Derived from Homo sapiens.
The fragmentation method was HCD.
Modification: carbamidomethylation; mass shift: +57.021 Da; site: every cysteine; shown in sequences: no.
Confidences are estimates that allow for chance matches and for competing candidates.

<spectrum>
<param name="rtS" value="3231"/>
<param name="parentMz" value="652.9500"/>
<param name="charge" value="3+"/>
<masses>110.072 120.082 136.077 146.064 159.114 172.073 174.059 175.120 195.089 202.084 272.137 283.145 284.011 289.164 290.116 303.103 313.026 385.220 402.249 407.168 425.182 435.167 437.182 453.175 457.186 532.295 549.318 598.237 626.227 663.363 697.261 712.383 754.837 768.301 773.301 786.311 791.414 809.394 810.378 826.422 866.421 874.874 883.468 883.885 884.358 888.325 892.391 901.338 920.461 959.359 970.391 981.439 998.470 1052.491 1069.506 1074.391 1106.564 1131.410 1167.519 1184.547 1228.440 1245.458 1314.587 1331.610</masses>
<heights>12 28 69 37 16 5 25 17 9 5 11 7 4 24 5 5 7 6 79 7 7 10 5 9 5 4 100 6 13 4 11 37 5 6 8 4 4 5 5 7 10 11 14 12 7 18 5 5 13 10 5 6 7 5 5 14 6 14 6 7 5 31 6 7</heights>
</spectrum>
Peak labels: y4 = 549.318, y3 = 402.249, imm Y = 136.077, a1 = 146.064, y5 = 712.383, b11 = 1245.458, imm F = 120.082, b1 = 174.059, y2 = 289.164, b7 = 888.325, y1 = 175.120, b10 = 1131.410, b9 = 1074.391, b5 = 626.227, imm H = 110.072, y15-NH3^2 = 883.885, y2-NH3 = 272.137, b8 = 959.359, y7-NH3 = 866.421, int. GH = 195.089, int. EEGH = 453.175, b6 = 773.301, y11 = 1331.610, y10 = 1184.547, y6 = 826.422, y8 = 998.470, int. NYF = 425.182, a5 = 598.237, y11-NH3 = 1314.587, y3-NH3 = 385.220, y8-NH3 = 981.439, y10-NH3 = 1167.519, y15^2 = 892.391, b2 = 303.103, y9 = 1069.506, b11-NH3 = 1228.440, y13-NH3^2 = 754.837, int. GN = 172.073, y9-NH3 = 1052.491, int. GHFD = 457.186, y6-NH3 = 809.394, y4-NH3 = 532.295
Putative peptide: (ac)-MEEGHFDADGNYFLNR
Match probability: 99%
PTMs: acetylation on the N-terminus
Chemical formula: C85H117N23O29S
Monoisotopic mass: 1955.8108 Da
Precursor mass error: +8.9 ppm
Intensity explained: 82%
Protein: CD2 antigen cytoplasmic tail-binding protein 2 (CD2BP2, O95400)
Taxon: Homo sapiens
Observed mass: 1955.828 Da
Order taken from the database: E3-H5